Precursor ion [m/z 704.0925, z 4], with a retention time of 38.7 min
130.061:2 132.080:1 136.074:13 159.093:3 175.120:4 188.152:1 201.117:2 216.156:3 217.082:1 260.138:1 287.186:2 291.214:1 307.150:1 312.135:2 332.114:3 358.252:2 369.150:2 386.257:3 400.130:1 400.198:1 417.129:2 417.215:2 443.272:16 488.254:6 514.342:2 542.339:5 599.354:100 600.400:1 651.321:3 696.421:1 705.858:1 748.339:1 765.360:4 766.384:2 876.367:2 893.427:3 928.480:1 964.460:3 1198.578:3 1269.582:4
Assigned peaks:
y1: 175.120
y3: 417.215
y4: 488.254
y5: 651.321
y6: 765.360
y7: 893.427
y8: 964.460
y10: 1198.578
y11: 1269.582
b2: 287.186
b3: 386.257
b4: 443.272
b5: 542.339
b6: 599.354
b7: 696.421
b9: 928.480
y3-NH3: 400.198
y6-NH3: 748.339
y7-NH3: 876.367
a1: 188.152
a3: 358.252
a5: 514.342
internal DT: 217.082
internal DDT: 332.114
immonium Y: 136.074
immonium W: 159.093
Likeliest peptide: [iTRAQ4plex]-AAVGVGPMTWDDTVAAYAQNYANQR - 99%
Mods: an iTRAQ 4-plex tag on the N-terminus; Monoisotopic mass: 2812.3361 Da; Precursor error: +1.7 ppm; Share of listed intensity explained: 90%; Bonds covered: 16 of 24; Organism: Corchorus olitorius; Observed mass: 2812.341 Da

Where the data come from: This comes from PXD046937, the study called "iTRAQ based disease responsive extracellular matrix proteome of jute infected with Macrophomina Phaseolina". Taxonomy: Corchorus olitorius. Sample details: run type: fraction series; material: seedling extracellular matrix; extract: CaCl2-extracted cell wall proteins; itraq mix: uninfected control (114), Macrophomina phaseolina infected 24 h (115), 48 h (116), 96 h (117); fraction: SCX fraction 6. Enzyme used for proteolysis: trypsin. Run on TripleTOF 6600.